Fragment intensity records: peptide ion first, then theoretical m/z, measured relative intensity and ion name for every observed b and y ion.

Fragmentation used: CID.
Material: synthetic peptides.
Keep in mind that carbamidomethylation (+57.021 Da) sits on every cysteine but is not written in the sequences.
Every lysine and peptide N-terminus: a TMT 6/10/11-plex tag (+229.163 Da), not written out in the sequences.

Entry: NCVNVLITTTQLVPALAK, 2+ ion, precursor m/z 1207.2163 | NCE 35
376.276; 8 y1
447.313; 9 y2
504.244; 4 b2
560.397; 5 y3
603.312; 5 b3
631.434; 2 y4
717.355; 17 b4
728.487; 100 y5
799.508; 1 y13^2
816.424; 24 b5
827.555; 22 y6
929.508; 33 b6
940.639; 12 y7
1042.592; 46 b7
1068.698; 8 y8
1143.639; 16 b8
1169.745; 13 y9
1244.687; 4 b9
1270.793; 10 y10
1345.735; 5 b10
1371.841; 34 y11
1473.793; 12 b11
1484.925; 18 y12
1586.877; 25 b12
1598.009; 16 y13
1685.946; 65 b13
1697.077; 3 y14
1811.120; 5 y15
1854.036; 2 b15
1910.189; 1 y16
1967.120; 3 b16

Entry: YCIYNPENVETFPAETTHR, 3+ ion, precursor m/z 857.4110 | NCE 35
312.178; 2 y2
393.234; 2 b1
406.206; 7 y7^2
413.226; 2 y3
479.741; 6 y8^2
514.273; 7 y4
530.265; 3 y9^2
553.264; 4 b2
594.786; 4 y10^2
643.316; 7 y5
644.320; 4 y11^2
666.348; 13 b3
701.341; 3 y12^2
714.353; 7 y6
765.863; 2 y13^2
811.406; 100 y7
814.389; 41 y14^2
829.412; 30 b4
871.411; 4 y15^2
943.455; 94 b5
958.474; 27 y8
1040.507; 1 b6
1059.522; 29 y9
1169.550; 14 b7
1188.564; 30 y10
1198.557; 4 b18^2
1283.593; 11 b8
1287.633; 5 y11
1382.661; 7 b9
1401.676; 5 y12
1511.704; 3 b10
1612.751; 2 b11
1759.820; 2 b12

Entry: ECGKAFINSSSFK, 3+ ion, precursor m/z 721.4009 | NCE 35
359.213; 10 b1
376.276; 17 y1
467.265; 14 b4^2
502.784; 18 b5^2
519.243; 5 b2
523.344; 16 y2
576.265; 92 b3
610.376; 24 y3
615.340; 1 y9^2
632.860; 42 b7^2
689.881; 82 b8^2
697.408; 26 y4
733.397; 17 b9^2
776.913; 11 b10^2
784.440; 26 y5
793.969; 4 y10^2
820.429; 13 b11^2
822.480; 9 y11^2
893.964; 10 b12^2
898.483; 41 y6
902.495; 35 y12^2
933.523; 2 b4
1004.560; 100 b5
1011.567; 15 y7
1151.628; 3 b6
1158.636; 7 y8
1229.673; 4 y9
1264.712; 3 b7

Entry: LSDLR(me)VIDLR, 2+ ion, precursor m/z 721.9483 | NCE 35
288.203; 55 y2
343.254; 1 b1
449.795; 1 y7^2
545.313; 15 b3
578.350; 2 b8^2
634.892; 2 b9^2
658.397; 5 b4
898.583; 9 y7
1100.642; 1 y9
1155.693; 100 b8
1268.778; 2 b9

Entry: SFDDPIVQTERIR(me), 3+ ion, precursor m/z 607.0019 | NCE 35
189.135; 3 y1
229.664; 6 y3^2
302.219; 1 y2
458.320; 5 y3
464.271; 1 b2
563.341; 100 y9^2
579.298; 13 b3
587.362; 3 y4
620.854; 5 y10^2
688.410; 2 y5
694.325; 67 b4
751.902; 1 y12^2
759.393; 10 b11^2
791.377; 3 b5
816.469; 9 y6
904.461; 5 b6
915.537; 1 y7
1003.530; 1 b7

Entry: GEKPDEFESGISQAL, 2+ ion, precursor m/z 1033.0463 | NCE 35
416.234; 5 b2
631.345; 6 b7^2
675.367; 2 y7
695.866; 17 b8^2
739.382; 10 b9^2
767.893; 76 b10^2
773.492; 18 b3
824.435; 87 b11^2
867.951; 31 b12^2
931.980; 63 b13^2
951.478; 1 y9
967.499; 100 b14^2
985.572; 49 b5
1080.521; 3 y10
1114.615; 10 b6
1261.683; 7 b7
1292.600; 5 y12
1390.725; 17 b8
1477.757; 5 b9
1534.779; 4 b10
1647.863; 11 b11
1649.858; 4 y13
1734.895; 3 b12